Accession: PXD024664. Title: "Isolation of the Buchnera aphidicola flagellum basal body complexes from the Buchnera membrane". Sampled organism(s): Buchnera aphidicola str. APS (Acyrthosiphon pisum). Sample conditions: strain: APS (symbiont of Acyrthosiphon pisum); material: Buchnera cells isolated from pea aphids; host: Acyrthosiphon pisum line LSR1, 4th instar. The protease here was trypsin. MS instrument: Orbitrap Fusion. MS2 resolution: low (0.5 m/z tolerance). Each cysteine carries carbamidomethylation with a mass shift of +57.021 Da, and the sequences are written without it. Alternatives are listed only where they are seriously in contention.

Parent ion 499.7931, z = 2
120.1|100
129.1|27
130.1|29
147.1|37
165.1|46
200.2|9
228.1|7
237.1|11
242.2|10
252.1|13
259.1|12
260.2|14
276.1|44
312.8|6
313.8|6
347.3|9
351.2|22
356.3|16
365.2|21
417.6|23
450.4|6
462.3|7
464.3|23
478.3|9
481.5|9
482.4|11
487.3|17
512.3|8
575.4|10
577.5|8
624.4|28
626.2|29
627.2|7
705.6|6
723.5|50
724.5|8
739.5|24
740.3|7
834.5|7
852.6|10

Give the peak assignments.
129.1 → y1-H2O
130.1 → y1-NH3
147.1 → y1
242.2 → y2-H2O
259.1 → b2-NH3
260.2 → y2
276.1 → b2
312.8 → y5++
313.8 → b5++
347.3 → a3
356.3 → y3-NH3
487.3 → y4
512.3 → b4
624.4 → y5
626.2 → b5
627.2 → b5 iso1
723.5 → y6
724.5 → y6 iso1
739.5 → b6
740.3 → b6 iso1
852.6 → b7

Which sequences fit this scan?
FQVHNIIK 99%